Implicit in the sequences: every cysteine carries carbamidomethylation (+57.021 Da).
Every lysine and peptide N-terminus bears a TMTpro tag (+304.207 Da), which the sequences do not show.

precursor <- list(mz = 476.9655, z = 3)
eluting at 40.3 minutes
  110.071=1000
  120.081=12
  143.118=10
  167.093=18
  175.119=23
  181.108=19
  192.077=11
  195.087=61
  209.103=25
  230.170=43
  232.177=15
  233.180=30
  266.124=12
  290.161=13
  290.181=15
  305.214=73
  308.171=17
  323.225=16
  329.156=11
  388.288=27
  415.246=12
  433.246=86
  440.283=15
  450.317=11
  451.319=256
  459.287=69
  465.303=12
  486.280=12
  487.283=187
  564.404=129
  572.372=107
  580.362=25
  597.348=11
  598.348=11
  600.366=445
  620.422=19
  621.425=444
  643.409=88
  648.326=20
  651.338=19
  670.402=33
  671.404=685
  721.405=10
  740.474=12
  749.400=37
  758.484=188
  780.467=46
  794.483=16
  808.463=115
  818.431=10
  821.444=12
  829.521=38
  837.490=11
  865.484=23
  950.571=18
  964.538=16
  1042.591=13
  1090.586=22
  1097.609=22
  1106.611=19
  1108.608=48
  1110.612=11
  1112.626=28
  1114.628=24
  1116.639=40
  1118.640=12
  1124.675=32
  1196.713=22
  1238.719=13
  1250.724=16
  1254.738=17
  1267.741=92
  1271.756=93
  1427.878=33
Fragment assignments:
mz,ion
451.319,y1+ +K
564.404,y2+ +L
621.425,y3+ +G
758.484,y4+ +H
829.521,y5+ +A
487.283,b2+ +Q[-17.0265]A
600.366,b3+ +L
671.404,b4+ +A
808.463,b5+ +H
865.484,b6+ +G
433.246,b6++
740.474,y4-H2O+
459.287,a2+
572.372,a3+
643.409,a4+
780.467,a5+
837.490,a6+
167.093,int. HG-CO
181.108,int. AH-CO
195.087,int. HG
209.103,int. AH
266.124,int. AHG
308.171,int. HGL
110.071,immonium H
305.214,whole tag
Proposed sequence: Q[-17.0265]ALAHGLK
Certainty: 0.75

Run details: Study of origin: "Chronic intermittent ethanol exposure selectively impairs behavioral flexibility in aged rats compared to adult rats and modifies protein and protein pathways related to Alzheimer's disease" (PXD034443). Sample source (organism): Rattus norvegicus. Recorded for this sample: material: hippocampus; time: aged (70 weeks old at start); tmt mix: ethanol gavage and water gavage rats; fraction: 16. Proteins were subjected to digestion with trypsin. Acquired on Q Exactive HF.